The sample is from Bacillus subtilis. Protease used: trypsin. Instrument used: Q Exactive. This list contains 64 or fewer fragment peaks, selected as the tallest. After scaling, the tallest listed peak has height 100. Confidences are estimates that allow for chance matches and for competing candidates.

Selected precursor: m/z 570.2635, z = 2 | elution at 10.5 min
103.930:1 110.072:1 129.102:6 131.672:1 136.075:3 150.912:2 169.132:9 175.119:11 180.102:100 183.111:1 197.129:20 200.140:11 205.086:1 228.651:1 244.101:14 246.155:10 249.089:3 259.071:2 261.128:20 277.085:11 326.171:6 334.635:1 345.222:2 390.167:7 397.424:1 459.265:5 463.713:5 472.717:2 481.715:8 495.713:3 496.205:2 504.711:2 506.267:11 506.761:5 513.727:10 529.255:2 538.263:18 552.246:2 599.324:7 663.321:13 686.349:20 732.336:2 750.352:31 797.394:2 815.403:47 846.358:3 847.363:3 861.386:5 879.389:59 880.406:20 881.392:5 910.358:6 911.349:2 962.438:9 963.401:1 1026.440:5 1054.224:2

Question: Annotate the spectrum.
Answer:
y(1) +R: 175.12
y(2) +A: 246.16
y(3) +V: 345.22
y(4) +N: 459.27
y(6) +GM(ox): 663.32
y(7) +S: 750.35
y(8) +E: 879.39
y(9) +M(ox): 1026.44
b(2) +LM(ox): 261.13
b(3) +E: 390.17
y(6)-CH4SO: 599.32
y(7)-H2O: 732.34
y(8)-H2O: 861.39
y(9)-H2O^2: 504.71
b(2)-CH4SO: 197.13
b(3)-CH4SO: 326.17
precursor-CH4SO^2: 538.26

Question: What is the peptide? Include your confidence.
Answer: LM(ox)ESGM(ox)NVAR
Estimated confidence: very high, 99%